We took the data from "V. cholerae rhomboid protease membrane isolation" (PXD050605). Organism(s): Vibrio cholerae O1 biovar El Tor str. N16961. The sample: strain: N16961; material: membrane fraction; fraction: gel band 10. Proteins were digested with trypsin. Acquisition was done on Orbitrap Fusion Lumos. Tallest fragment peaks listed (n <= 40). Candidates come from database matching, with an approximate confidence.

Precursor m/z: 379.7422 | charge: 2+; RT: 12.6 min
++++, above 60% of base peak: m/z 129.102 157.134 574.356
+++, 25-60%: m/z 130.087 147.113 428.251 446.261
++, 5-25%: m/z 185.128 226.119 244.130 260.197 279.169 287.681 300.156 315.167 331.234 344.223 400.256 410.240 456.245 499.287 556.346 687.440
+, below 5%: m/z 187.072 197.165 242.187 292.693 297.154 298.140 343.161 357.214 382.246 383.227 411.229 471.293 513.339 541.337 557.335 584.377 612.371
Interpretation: ALKDAIK
How sure: 99%
Mods: none
Formula: C34H63N9O10
Mass error: +0.1 ppm
Share of listed intensity explained: 93%
Bond coverage: 6 of 6
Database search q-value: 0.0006
Protein's organism: Vibrio cholerae
Order not fixed by the main ion series: none
Peak identities:
147.113	y(1)+ +K
260.197	y(2)+ +I
331.234	y(3)+ +A
446.261	y(4)+ +D
574.356	y(5)+ +K
287.681	y(5)++
687.440	y(6)+ +L
344.223	y(6)++
185.128	b(2)+ +AL
428.251	b(4)+ +KD
499.287	b(5)+ +A
612.371	b(6)+ +I
129.102	y(1)-H2O+
130.087	y(1)-NH3+
242.187	y(2)-H2O+
556.346	y(5)-H2O+
557.335	y(5)-NH3+
279.169	y(5)-NH3++
410.240	b(4)-H2O+
157.134	a(2)+
400.256	a(4)+
471.293	a(5)+
584.377	a(6)+
187.072	DA internal
244.130	KD internal
300.156	DAI internal
315.167	KDA internal
357.214	LKD internal